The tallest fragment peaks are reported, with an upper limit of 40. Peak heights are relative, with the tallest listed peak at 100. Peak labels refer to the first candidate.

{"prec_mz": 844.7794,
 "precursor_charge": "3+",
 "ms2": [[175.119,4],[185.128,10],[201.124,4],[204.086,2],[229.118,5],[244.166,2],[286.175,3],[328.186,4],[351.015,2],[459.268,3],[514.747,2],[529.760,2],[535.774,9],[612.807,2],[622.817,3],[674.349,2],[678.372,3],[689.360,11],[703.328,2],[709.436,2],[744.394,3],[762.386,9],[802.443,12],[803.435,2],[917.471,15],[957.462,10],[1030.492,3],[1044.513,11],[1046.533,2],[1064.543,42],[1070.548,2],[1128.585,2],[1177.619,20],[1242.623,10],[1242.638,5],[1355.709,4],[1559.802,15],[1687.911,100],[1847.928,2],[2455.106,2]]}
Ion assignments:
y1: 175.119
b2: 185.128
internal DI-CO: 201.124
internal DI: 229.118
b3: 286.175
y4: 459.268
b12-H2O^2: 612.807
y6: 689.360
y7: 802.443
y8: 917.471
y9-H2O: 1046.533
y9: 1064.543
b11: 1128.585
y10: 1177.619
b12: 1242.623
b13: 1355.709
Top candidate: AITPPH[Carbamidomethyl]PASQANIIFDITEGNLR [65%] or none of these [35%]
Precursor neutral mass: 2531.316 Da

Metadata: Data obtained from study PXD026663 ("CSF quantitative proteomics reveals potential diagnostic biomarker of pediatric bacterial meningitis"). The specimen is from Homo sapiens. Sample details: material: cerebrospinal fluid. Digested with trypsin. Acquisition instrument: Q Exactive. Where isotope peaks gave a fragment's charge, it was converted to its singly charged m/z.